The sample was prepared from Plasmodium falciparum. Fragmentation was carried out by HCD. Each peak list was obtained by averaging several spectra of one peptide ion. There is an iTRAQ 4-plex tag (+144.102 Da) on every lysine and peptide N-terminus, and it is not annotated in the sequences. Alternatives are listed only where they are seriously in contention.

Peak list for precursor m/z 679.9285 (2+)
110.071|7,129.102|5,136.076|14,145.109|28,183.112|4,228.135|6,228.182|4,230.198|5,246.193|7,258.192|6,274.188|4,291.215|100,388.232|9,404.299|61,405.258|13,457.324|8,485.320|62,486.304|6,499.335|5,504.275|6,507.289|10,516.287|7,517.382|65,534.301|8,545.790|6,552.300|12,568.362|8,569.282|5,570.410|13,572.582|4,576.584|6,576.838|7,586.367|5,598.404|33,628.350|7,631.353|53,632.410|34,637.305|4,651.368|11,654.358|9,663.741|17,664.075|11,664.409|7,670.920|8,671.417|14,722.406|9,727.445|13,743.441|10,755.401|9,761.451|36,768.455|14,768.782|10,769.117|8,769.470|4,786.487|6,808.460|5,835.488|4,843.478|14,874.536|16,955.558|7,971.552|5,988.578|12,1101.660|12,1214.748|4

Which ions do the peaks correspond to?
291.22 y1; 517.38 y3; 485.32 b3; 404.30 y2; 761.45 y5; 632.41 y4; 598.40 b4; 145.11 cleaved tag; 874.54 y6; 671.42 precursor-NH3^2+; 570.41 a4; 727.45 b5; 988.58 y7; 1101.66 y8; 743.44 y5-H2O; 457.32 a3; 670.92 precursor-H2O^2+; 955.56 b7; 258.19 b1; 228.14 internal LN; 230.20 a1; 971.55 y7-NH3; 274.19 y1-NH3

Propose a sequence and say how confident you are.
1) ILNIEDIIK: high